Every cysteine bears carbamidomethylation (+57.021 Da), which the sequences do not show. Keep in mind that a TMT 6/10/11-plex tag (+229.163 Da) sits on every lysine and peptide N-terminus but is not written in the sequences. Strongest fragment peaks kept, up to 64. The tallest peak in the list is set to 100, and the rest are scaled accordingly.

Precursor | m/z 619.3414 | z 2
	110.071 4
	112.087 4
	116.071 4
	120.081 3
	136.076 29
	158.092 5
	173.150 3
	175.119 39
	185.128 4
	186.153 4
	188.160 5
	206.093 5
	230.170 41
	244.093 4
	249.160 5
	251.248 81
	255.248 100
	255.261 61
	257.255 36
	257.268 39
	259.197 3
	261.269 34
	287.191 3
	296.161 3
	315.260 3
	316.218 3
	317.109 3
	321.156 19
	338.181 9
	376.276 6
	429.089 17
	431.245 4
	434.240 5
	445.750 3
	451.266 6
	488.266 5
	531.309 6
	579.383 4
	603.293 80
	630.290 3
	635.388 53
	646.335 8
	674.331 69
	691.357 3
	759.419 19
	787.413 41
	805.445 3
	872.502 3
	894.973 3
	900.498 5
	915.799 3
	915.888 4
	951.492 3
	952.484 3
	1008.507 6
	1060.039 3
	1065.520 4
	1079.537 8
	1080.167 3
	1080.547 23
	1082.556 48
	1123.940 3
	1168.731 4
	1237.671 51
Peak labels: 175.119 is y1 +R | 338.181 is y2 +Y | 451.266 is y3 +L | 635.388 is y5 +AL | 951.492 is y9 | 287.191 is b1 +G | 431.245 is b3 +GS | 488.266 is b4 +G | 603.293 is b5 +D | 674.331 is b6 +A | 787.413 is b7 +L | 900.498 is b8 +L | 158.092 is y1-NH3 | 321.156 is y2-NH3 | 434.240 is y3-NH3 | 259.197 is a1 | 316.218 is a2 | 646.335 is a6 | 759.419 is a7 | 872.502 is a8 | 1237.671 is p | 244.093 is GDA internal | 317.109 is GSGD internal | 112.087 is imm(R-NH3) | 136.076 is imm(Y) | 230.170 is whole tag
Rank 1: GGSGDALLYR
Chance of being right: 99%
Modified residues: only the fixed ones; Formula: C51[13C]4H89N14[15N]O17; Precursor mass error: +1.4 ppm; Measured neutral mass: 1236.668 Da

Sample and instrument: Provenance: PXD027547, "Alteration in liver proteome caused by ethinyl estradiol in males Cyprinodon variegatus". The biological source of the sample is Cyprinodon variegatus. Conditions of this sample: run type: fraction series; material: liver; sex: male; TMT mix: 5 ethinyl estradiol 100 ng/L pools and 5 solvent control (DMSO) pools; time: 7 days exposure. The protein sample was treated with trypsin for digestion. Instrument: LTQ Orbitrap Elite.